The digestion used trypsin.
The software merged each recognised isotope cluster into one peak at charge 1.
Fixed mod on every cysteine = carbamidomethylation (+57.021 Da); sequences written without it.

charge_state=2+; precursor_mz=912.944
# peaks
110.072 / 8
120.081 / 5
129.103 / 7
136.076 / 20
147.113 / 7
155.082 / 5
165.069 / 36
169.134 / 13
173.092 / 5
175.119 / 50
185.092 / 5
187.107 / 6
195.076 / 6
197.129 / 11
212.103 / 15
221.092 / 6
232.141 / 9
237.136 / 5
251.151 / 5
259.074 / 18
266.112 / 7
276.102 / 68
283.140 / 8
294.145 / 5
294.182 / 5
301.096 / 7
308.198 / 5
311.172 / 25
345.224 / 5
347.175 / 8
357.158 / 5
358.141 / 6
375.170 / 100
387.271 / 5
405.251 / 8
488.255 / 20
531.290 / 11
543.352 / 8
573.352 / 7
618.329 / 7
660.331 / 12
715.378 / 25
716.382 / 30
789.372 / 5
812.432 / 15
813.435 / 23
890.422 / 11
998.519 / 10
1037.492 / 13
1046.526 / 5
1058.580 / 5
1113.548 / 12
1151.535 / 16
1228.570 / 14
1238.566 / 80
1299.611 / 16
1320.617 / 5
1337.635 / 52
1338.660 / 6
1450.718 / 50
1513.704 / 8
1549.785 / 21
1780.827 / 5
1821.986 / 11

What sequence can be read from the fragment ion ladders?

With m/z 912.944 and charge 2+, the precursor has a neutral mass of 1823.873 Da.

The y series goes from the C-terminus, and its starting value is water plus a proton (19.018):
y1 175.119: +156.101 = R
y? 531.290: +356.171 = a gap of unknown composition
y? 660.331: +129.041 = E
y? 789.372: +129.041 = E
y? 890.422: +101.050 = T
y? 1037.492: +147.070 = F
y? 1151.535: +114.043 = N
y? 1238.566: +87.031 = S
y? 1337.635: +99.069 = V
y? 1450.718: +113.083 = L/I
y? 1549.785: +99.067 = V
MH+ exceeds the last y ion by 275.10, corresponding to a gap (could be M(+15.99) + Q, in either order)

b series | from N-terminus | start H+ (1.007):
b2 276.102: +275.095 = a gap (could be M(+15.99) + Q, in either order)
b3 375.170: +99.068 = V
b4 488.255: +113.085 = L/I

Together the steps give {275.095}VLVSNFTEE{356.171}R, with each open stretch written as its mass. Any L could be I.

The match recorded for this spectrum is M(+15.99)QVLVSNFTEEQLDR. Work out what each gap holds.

275.095: M(+15.99)Q, 275.094 by calculation
356.171: QLD, 356.170 by calculation
Peptide mass: 1823.872 Da (calculated).

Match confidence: firm
Peaks accounted for: 375.17 -> b_3, 1238.57 -> y_10, 276.10 -> b_2, 1337.64 -> y_11, 175.12 -> y_1, 1450.72 -> y_12, 311.17 -> b_3-CH4SO, 1549.79 -> y_13, 488.26 -> b_4, 259.07 -> b_2-NH3, 1151.54 -> y_9, 212.10 -> b_2-CH4SO, 1037.49 -> y_8, 660.33 -> y_5, 531.29 -> y_4, 890.42 -> y_7, 347.18 -> a_3, 358.14 -> b_3-NH3, 187.11 -> internal VS, 1320.62 -> y_11-NH3, 120.08 -> F immonium, 789.37 -> y_6, 357.16 -> b_3-H2O